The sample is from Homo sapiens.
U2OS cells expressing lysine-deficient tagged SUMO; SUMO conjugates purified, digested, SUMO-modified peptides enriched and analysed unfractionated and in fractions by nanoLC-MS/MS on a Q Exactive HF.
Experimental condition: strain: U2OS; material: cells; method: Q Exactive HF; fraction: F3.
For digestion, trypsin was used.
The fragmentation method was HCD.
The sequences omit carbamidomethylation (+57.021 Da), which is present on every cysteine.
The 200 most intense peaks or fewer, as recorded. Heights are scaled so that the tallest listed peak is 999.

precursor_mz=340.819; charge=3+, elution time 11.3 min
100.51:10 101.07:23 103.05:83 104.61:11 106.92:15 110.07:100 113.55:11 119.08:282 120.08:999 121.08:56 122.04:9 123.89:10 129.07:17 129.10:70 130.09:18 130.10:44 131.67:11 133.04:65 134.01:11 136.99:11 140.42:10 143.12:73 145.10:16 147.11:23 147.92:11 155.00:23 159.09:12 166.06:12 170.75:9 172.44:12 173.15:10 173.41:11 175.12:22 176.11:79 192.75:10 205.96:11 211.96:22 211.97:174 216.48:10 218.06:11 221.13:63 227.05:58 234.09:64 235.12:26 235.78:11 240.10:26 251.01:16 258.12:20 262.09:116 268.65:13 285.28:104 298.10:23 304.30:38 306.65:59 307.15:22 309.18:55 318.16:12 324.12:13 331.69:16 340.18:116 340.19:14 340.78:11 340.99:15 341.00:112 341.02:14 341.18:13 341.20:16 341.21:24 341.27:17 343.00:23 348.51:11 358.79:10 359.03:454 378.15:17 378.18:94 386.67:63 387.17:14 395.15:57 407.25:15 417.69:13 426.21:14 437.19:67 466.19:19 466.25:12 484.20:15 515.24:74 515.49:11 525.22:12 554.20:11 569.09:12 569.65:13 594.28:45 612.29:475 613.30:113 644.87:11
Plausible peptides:
1. FTCPHCAK	almost certain
Formula: C43H65N13O12S2; Intensity explained: 52%; Bond coverage: 6 of 7; Organism: Homo sapiens; Observed mass: 1019.435 Da; Residues whose order the peaks leave open: C6-A7
Annotation: 110.07 is imm(H), 120.08 is imm(F), 121.08 is imm(F) isotope, 129.10 is y1-H2O, 130.09 is y1-NH3, 133.04 is imm(C(cam)), 147.11 is y1, 221.13 is a2, 234.09 is internal-TC-CO, 235.12 is internal-PH, 258.12 is y4 2+, 262.09 is internal-TC, 298.10 is internal-HC, 306.65 is y5 2+, 307.15 is y5 2+ isotope, 378.15 is y6-NH3 2+, 378.18 is y3, 386.67 is y6 2+, 387.17 is y6 2+ isotope, 395.15 is internal-CPH, 437.19 is y7 2+, 466.19 is internal-PHCA, 515.24 is y4, 612.29 is y5, 613.30 is y5 isotope